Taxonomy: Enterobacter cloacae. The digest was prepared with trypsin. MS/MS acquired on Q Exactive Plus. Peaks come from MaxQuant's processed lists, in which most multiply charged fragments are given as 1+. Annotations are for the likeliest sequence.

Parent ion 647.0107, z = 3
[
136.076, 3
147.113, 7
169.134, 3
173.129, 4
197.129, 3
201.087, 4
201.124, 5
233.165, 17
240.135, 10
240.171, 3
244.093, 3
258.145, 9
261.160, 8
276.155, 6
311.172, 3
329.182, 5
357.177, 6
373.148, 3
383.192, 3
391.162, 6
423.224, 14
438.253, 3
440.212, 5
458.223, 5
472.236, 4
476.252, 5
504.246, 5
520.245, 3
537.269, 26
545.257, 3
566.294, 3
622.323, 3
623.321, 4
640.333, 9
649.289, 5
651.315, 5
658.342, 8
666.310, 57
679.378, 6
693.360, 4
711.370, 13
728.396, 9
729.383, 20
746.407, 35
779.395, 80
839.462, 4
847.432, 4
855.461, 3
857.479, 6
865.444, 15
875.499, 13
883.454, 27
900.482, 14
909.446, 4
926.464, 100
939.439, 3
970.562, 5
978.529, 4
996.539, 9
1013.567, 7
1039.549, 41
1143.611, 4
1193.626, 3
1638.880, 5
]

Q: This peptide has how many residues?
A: The peptide is 16 residues long.

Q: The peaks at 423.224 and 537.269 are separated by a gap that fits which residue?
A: Here the gap is 114.045, a match for asparagine (N) with its residue mass of 114.043.

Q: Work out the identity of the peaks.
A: 926.46 -> y7+, 779.40 -> y6+, 666.31 -> y5+, 1039.55 -> y8+, 883.45 -> b8-NH3+, 537.27 -> y4+, 729.38 -> b7+, 233.17 -> int(LF-CO), 900.48 -> b8+, 423.22 -> y3+, 711.37 -> b7-H2O+, 240.14 -> b2-H2O+, 640.33 -> b6-H2O+, 996.54 -> b9-NH3+, 258.15 -> b2+, 261.16 -> int(LF), 658.34 -> b6+, 147.11 -> y1+, 1013.57 -> b9+, 276.16 -> y2+, 357.18 -> int(IEN), 391.16 -> int(ENF), 440.21 -> b4-H2O+, 504.25 -> int(FIEN), 201.12 -> int(SL), 329.18 -> b3+, 458.22 -> b4+, 649.29 -> y5-NH3+, 173.13 -> int(SL-CO), 1143.61 -> b10-NH3+, 201.09 -> int(AE), 244.09 -> int(EN), 311.17 -> b3-H2O+, 520.25 -> y4-NH3+, 1193.63 -> y9-NH3+, 545.26 -> b5+

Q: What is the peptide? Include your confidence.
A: EKAESLAK(+43.01)LFIENFEK [probable]